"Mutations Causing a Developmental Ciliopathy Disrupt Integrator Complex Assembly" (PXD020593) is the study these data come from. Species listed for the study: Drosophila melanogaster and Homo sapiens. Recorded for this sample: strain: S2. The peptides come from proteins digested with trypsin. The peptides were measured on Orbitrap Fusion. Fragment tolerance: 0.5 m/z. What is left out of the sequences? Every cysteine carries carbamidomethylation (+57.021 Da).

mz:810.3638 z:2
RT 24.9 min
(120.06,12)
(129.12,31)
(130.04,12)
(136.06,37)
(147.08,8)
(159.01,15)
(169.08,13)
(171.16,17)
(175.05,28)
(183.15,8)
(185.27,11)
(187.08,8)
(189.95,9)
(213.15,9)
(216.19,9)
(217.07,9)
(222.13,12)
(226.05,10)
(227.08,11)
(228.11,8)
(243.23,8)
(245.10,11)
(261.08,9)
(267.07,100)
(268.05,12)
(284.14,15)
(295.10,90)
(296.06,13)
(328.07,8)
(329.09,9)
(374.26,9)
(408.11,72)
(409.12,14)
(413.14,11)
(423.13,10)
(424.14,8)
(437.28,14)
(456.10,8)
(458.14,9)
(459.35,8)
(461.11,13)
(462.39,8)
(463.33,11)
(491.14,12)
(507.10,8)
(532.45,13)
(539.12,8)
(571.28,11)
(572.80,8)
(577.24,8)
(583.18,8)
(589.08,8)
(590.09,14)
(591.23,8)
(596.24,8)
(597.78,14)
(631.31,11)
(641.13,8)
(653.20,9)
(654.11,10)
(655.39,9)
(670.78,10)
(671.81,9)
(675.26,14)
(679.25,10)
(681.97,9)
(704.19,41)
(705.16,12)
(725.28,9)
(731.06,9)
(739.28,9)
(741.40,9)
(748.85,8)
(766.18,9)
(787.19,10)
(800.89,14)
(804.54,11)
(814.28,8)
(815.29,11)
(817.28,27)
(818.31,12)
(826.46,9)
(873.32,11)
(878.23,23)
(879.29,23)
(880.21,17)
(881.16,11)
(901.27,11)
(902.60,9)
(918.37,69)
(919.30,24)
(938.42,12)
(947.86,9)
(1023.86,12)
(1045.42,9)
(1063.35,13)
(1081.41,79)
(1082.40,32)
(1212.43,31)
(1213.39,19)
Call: MYLMYTINENGDR
Confidence: confident
PTMs: none; Molecular formula: C69H106N18O23S2; Error: +0.7 ppm; Cleavages seen: 9 of 12; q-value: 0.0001; Protein: H/ACA ribonucleoprotein complex subunit 3 (Nop10, Q9V5P6); Observed mass: 1618.713 Da; Order not fixed by the main ion series: M1-Y2, N10-D12
Marked peaks: 267.07 = a2 | 295.10 = b2 | 1081.41 = y9 | 408.11 = b3 | 918.37 = y8 | 704.19 = y6 | 136.06 = imm Y | 1082.40 = y9 iso1 | 1212.43 = y10 | 175.05 = y1 | 817.28 = y7 | 919.30 = y8 iso1 | 1213.39 = y10 iso1 | 590.09 = y5 | 409.12 = b3 iso1 | 461.11 = y4 | 818.31 = y7 iso1 | 705.16 = y6 iso1 | 329.09 = y3-H2O | 539.12 = b4